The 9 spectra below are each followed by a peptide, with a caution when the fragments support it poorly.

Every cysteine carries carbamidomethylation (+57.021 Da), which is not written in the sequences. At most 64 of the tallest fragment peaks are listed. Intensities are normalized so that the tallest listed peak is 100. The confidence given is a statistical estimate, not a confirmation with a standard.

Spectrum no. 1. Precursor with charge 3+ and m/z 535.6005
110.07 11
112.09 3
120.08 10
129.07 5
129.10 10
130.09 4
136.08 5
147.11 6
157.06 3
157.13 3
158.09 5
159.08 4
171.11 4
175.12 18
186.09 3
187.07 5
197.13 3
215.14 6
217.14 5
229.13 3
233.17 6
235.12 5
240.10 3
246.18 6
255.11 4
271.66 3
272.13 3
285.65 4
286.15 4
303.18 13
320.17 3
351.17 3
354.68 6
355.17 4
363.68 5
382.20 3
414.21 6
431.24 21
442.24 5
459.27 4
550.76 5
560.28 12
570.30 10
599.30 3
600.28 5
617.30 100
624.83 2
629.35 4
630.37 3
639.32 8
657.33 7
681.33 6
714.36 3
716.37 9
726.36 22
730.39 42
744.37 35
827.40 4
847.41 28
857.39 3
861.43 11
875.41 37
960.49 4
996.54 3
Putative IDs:
* DRLGQSSMLGEQGAR, 99%
Molecular formula: C63H109N23O24S
Matched intensity: 76%
Measured neutral mass: 1603.780 Da
What each peak is: 175.12 = y1 +R, 303.18 = y3 +GA, 431.24 = y4 +Q, 560.28 = y5 +E, 617.30 = y6 +G, 730.39 = y7 +L, 861.43 = y8 +M, 272.13 = b2 +DR, 442.24 = b4 +LG, 570.30 = b5 +Q, 285.65 = b5++, 657.33 = b6 +S, 744.37 = b7 +S, 875.41 = b8 +M, 158.09 = y1-NH3, 229.13 = y2-NH3, 286.15 = y3-NH3, 414.21 = y4-NH3, 599.30 = y6-H2O, 600.28 = y6-NH3, 255.11 = b2-NH3, 639.32 = b6-H2O, 320.17 = b6-H2O++, 726.36 = b7-H2O, 363.68 = b7-H2O++, 857.39 = b8-H2O, 716.37 = a7, 847.41 = a8, 129.07 = int GA, 159.08 = int GE-CO, 171.11 = int LG, 186.09 = int GQ, 187.07 = int GE, 112.09 = Imm-R-NH3

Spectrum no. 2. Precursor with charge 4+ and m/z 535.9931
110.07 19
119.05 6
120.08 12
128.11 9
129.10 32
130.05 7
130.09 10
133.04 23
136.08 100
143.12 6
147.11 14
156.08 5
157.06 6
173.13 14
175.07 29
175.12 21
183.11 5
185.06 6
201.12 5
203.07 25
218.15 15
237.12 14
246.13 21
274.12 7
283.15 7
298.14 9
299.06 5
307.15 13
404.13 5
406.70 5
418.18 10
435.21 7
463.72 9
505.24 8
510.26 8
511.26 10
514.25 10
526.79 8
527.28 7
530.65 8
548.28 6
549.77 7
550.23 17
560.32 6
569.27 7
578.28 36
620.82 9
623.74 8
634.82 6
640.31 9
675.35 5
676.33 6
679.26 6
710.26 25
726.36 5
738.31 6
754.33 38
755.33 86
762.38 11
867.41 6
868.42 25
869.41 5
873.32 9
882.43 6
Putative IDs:
* CLKCIHNTAGIYCDQCK, 99%
Molecular formula: C87H141N27O28S4
Matched intensity: 45%
Measured neutral mass: 2139.943 Da
What each peak is: 147.11 = y1 +K, 307.15 = y2 +C, 435.21 = y3 +Q, 550.23 = y4 +D, 710.26 = y5 +C, 873.32 = y6 +Y, 274.12 = b2 +CL, 406.70 = b6++, 463.72 = b7++ +N, 514.25 = b8++ +T, 549.77 = b9++ +A, 578.28 = b10++ +G, 634.82 = b11++ +I, 129.10 = y1-H2O, 130.09 = y1-NH3, 418.18 = y3-NH3, 505.24 = b8-H2O++, 569.27 = b10-H2O++, 133.04 = a1, 246.13 = a2, 404.13 = int CDQ, 110.07 = Imm-H, 136.08 = Imm-Y

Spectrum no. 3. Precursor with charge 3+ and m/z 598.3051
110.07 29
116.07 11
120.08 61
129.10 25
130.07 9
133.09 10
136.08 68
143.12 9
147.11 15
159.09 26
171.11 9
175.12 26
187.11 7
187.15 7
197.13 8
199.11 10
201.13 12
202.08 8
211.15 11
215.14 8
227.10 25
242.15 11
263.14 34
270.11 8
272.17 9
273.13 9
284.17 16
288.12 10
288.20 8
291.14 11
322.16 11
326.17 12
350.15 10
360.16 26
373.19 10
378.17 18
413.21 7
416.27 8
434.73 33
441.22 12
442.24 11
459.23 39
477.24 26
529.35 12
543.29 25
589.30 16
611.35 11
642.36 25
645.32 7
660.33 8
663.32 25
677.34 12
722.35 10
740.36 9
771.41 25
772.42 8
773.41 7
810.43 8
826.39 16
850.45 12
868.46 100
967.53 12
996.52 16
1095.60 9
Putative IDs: unidentified
Measured neutral mass: 1791.893 Da

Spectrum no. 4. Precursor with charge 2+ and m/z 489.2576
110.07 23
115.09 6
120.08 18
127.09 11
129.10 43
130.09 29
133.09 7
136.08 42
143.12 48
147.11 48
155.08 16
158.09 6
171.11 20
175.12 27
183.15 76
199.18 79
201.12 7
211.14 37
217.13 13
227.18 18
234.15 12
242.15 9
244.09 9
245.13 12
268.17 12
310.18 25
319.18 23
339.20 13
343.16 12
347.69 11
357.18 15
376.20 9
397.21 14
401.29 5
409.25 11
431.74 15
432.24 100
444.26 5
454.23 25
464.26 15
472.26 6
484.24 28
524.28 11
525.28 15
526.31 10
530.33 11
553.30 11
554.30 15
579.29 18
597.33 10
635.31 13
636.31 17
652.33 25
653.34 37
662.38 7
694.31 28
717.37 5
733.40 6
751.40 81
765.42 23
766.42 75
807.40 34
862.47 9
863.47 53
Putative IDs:
* AVIDDAFAR, 90%
Molecular formula: C43H68N12O14
Matched intensity: 15%
Measured neutral mass: 976.501 Da
What each peak is: 175.12 = y1 +R, 464.26 = y4 +AFA, 579.29 = y5 +D, 694.31 = y6 +D, 807.40 = y7 +I, 171.11 = b2 +AV, 158.09 = y1-NH3, 376.20 = y3-NH3, 143.12 = a2, 120.08 = Imm-F

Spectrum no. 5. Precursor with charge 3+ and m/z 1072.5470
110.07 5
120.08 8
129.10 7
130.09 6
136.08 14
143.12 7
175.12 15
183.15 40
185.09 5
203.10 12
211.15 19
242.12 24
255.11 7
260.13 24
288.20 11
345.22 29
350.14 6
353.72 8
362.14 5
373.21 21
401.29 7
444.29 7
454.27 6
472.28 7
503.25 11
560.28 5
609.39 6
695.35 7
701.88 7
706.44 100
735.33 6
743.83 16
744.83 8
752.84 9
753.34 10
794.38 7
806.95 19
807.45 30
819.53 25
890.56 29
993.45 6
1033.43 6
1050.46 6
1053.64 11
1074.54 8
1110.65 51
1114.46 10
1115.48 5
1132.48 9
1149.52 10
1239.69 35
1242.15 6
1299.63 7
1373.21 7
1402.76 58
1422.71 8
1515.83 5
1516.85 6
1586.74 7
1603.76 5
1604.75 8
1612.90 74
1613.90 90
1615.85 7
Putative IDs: not identified
Measured neutral mass: 3214.619 Da

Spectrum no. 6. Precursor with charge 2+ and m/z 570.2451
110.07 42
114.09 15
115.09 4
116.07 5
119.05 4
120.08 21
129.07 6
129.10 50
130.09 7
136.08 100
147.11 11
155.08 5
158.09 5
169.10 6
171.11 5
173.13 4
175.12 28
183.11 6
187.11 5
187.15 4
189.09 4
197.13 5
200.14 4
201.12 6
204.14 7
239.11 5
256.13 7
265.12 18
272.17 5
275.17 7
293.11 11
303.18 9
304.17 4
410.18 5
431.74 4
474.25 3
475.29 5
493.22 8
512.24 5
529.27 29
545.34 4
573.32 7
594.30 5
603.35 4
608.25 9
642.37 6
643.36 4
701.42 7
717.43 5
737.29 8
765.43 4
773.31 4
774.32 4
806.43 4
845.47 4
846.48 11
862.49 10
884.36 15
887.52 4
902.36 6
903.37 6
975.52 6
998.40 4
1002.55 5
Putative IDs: unidentified
Measured neutral mass: 1138.476 Da

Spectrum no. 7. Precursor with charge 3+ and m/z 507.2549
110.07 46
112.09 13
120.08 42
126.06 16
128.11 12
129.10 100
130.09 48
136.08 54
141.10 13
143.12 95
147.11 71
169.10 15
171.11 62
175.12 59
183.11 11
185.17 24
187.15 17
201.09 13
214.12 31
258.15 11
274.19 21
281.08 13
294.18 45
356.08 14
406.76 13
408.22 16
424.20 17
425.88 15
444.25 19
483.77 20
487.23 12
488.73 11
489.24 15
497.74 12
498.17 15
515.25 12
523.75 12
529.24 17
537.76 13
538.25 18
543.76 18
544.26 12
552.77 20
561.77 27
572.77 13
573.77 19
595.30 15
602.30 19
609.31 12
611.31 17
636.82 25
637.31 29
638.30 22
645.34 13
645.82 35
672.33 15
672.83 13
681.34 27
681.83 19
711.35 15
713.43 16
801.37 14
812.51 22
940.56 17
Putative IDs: unknown
Measured neutral mass: 1518.743 Da

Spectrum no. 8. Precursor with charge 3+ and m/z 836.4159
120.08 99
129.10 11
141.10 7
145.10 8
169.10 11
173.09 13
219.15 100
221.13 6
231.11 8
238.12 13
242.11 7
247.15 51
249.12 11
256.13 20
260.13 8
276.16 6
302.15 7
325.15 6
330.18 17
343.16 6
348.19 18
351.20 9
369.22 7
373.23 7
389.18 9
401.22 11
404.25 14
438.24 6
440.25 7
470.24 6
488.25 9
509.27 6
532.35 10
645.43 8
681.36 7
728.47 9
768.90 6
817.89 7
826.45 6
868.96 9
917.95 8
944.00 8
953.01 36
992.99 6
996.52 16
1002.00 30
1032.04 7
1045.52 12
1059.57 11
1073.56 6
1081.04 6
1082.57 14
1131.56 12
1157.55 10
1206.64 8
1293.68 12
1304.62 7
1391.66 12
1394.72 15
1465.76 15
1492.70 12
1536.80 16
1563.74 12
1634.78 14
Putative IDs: no reliable match
Measured neutral mass: 2506.226 Da

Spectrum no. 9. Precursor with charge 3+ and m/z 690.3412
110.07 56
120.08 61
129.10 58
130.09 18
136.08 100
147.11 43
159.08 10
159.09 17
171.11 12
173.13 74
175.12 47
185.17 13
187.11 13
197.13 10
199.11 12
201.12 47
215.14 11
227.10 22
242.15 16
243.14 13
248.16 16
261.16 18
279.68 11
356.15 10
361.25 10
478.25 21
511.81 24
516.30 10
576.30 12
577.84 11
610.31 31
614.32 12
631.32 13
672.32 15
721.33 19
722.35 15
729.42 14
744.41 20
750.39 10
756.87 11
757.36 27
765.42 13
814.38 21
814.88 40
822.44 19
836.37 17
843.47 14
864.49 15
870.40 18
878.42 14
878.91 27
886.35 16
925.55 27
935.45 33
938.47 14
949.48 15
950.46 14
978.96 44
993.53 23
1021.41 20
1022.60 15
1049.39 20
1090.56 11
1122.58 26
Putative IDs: no reliable match
Measured neutral mass: 2068.002 Da

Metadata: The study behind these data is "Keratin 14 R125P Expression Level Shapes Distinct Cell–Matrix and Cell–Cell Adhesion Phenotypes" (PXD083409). The material is from Homo sapiens. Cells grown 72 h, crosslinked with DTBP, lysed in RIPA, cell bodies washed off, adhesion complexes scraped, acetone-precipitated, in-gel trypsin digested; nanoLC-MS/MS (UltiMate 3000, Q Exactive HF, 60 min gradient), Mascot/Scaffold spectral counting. Proteolysis was carried out with trypsin. MS/MS acquired on Q Exactive HF.